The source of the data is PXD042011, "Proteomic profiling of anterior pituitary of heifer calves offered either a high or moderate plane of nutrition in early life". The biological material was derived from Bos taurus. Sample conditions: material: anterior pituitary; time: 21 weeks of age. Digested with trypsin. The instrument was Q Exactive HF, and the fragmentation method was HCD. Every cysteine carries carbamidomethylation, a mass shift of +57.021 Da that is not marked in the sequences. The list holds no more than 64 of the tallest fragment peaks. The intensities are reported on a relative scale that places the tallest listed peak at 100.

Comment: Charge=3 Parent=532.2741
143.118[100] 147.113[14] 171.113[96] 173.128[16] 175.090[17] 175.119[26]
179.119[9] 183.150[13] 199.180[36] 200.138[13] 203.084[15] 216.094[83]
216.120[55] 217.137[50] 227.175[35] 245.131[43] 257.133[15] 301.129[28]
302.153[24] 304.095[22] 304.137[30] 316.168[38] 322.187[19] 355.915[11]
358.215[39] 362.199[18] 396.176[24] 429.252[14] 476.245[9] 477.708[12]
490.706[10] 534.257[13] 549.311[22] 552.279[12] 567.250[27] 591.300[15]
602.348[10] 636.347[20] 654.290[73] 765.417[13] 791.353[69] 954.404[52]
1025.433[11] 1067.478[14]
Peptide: VAMLLLYHSSMSSR, probability 0.99
PTMs: none
Molecular formula: C69H115N19O20S2
Error: -0.2 ppm
Intensity explained: 66%
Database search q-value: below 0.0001
Species: Bos taurus
Residues the ladder does not order: V1-A2, S10-S13
Assigned peaks:
143.118[100][a(2)] 147.113[14][none] 171.113[96][b(2)] 173.128[16][none] 175.090[17][internal-AM-CO] 175.119[26][y(1)]
179.119[9][none] 183.150[13][none] 199.180[36][internal-LL-CO] 200.138[13][none] 203.084[15][internal-AM] 216.094[83][none]
216.120[55][none] 217.137[50][internal-ML-CO] 227.175[35][internal-LL] 245.131[43][internal-ML] 257.133[15][none] 301.129[28][internal-YH]
302.153[24][b(3)] 304.095[22][none] 304.137[30][none] 316.168[38][internal-AML] 322.187[19][none] 355.915[11][none]
358.215[39][internal-MLL] 362.199[18][none] 396.176[24][y(7)++] 429.252[14][internal-AMLL] 476.245[9][none] 477.708[12][y(8)++]
490.706[10][none] 534.257[13][y(9)++] 549.311[22][none] 552.279[12][none] 567.250[27][y(5)] 591.300[15][none]
602.348[10][none] 636.347[20][none] 654.290[73][y(6)] 765.417[13][none] 791.353[69][y(7)] 954.404[52][y(8)]
1025.433[11][none] 1067.478[14][y(9)]